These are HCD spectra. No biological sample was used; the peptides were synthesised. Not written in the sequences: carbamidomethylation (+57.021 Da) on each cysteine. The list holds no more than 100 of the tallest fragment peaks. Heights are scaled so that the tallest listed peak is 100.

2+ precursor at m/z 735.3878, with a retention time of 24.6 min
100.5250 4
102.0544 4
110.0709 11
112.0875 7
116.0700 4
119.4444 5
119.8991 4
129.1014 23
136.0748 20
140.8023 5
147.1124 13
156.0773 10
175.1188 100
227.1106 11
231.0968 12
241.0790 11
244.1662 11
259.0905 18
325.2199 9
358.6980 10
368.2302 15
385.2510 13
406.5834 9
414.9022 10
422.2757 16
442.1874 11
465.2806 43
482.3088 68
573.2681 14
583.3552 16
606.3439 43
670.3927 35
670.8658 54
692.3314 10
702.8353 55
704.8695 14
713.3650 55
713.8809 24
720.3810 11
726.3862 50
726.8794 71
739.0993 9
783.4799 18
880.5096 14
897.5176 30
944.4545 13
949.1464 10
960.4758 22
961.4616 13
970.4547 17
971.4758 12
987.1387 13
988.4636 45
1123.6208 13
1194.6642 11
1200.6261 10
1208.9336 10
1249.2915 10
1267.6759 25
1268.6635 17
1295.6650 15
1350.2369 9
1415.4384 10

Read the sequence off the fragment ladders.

Precursor record: m/z 735.3878 | charge 2+ | neutral mass 1468.761 Da.

Take water plus a proton (19.018) as the start and read the y series from the C-terminus:
y1 175.1188: +156.1010 = R
y3 385.2510: +210.1322 = possibly L/I + P
y4 482.3088: +97.0578 = P
y5 583.3552: +101.0464 = T
y6 670.3927: +87.0375 = S
y7 783.4799: +113.0872 = L/I
y8 897.5176: +114.0377 = N
From the last y ion to the intact peptide (MH+): 572.25 = a gap (residues unknown)

b ions: N-terminus first, starting mass one proton (1.007):
b2 259.0905: +258.0832 = a gap consistent with E + E
b? 573.2681: +314.1776 = possibly K + W
b? 988.4636: +415.1955 = a gap (residues unknown)
b? 1295.6650: +307.2014 = a gap (residues unknown)
How far from the last b ion to MH+ minus water? 156.09 = R

Sequence with mass gaps: [258.0832 Da][314.1776 Da]NLSTP[210.1322 Da]R. I and L are not distinguished.

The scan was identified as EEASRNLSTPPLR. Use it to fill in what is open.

EE accounts for the 258.0832 gap (calc. 258.085).
ASR accounts for the 314.1776 gap (calc. 314.170).
PL accounts for the 210.1322 gap (calc. 210.137).
The whole peptide comes to 1468.763 Da, against 1468.761 measured.

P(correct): 0.99
Fragment assignments: 102.0544 -> a1 | 112.0875 -> imm(R-NH3) | 175.1188 -> y1 | 231.0968 -> a2 | 241.0790 -> b2-H2O | 259.0905 -> b2 | 368.2302 -> y3-NH3 | 385.2510 -> y3 | 465.2806 -> y4-NH3 | 482.3088 -> y4 | 573.2681 -> b5 | 583.3552 -> y5 | 606.3439 -> y11++ | 670.3927 -> y6 | 670.8658 -> y12++ | 726.3862 -> precursor-H2O++ | 726.8794 -> precursor-NH3++ | 783.4799 -> y7 | 897.5176 -> y8 | 960.4758 -> a9 | 970.4547 -> b9-H2O | 988.4636 -> b9 | 1123.6208 -> y10-NH3 | 1194.6642 -> y11-NH3 | 1295.6650 -> b12